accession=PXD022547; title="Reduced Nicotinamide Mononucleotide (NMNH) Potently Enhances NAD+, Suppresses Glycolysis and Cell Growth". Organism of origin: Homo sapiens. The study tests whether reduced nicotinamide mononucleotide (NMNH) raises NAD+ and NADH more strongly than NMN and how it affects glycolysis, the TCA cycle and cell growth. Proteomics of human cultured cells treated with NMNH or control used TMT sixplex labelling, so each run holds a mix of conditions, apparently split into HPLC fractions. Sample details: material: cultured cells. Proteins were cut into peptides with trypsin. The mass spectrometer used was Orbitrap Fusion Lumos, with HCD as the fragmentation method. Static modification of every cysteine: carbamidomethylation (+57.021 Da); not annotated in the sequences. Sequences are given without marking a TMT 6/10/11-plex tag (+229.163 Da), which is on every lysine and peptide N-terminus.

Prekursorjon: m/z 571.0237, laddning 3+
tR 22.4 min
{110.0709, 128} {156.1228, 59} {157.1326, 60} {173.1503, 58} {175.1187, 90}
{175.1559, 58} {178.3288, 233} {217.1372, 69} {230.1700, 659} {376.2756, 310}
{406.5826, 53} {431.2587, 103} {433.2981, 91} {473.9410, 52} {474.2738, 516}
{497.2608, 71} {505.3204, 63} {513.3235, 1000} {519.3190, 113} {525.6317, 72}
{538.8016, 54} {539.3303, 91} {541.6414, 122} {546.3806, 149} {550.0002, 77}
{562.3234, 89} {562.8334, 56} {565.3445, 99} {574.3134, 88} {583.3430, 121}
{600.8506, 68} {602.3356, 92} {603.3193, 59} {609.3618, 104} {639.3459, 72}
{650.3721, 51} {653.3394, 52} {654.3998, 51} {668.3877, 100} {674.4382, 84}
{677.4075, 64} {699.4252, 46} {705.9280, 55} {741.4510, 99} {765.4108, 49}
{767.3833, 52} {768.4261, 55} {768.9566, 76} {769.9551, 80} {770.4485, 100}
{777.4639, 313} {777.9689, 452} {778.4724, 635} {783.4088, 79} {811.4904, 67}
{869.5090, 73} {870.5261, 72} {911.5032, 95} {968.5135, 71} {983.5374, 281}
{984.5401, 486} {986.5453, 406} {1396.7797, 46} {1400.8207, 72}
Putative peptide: ANQKHQGLK (highly likely)
Chemical formula: C67[13C]12H134N19[15N]3O19 | Monoisotopic mass: 1710.0509 Da | Share of listed intensity explained: 20% | Bond coverage: 5 of 8 | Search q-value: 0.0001 | Protein: DNA-dependent protein kinase catalytic subunit (PRKDC, P78527) | Protein's organism: Homo sapiens | Neutral mass: 1710.049 Da
Annotated peaks:
| m/z | ion |
|---|---|
| 110.0709 | Imm-H |
| 230.1700 | tag ion |
| 376.2756 | y1 |
| 519.3190 | b5(2+) |
| 546.3806 | y3 |
| 565.3445 | p-NH3(3+) |
| 583.3430 | b6(2+) |
| 668.3877 | b8(2+) |
| 674.4382 | y4 |
| 705.9280 | y8(2+) |
| 811.4904 | y5 |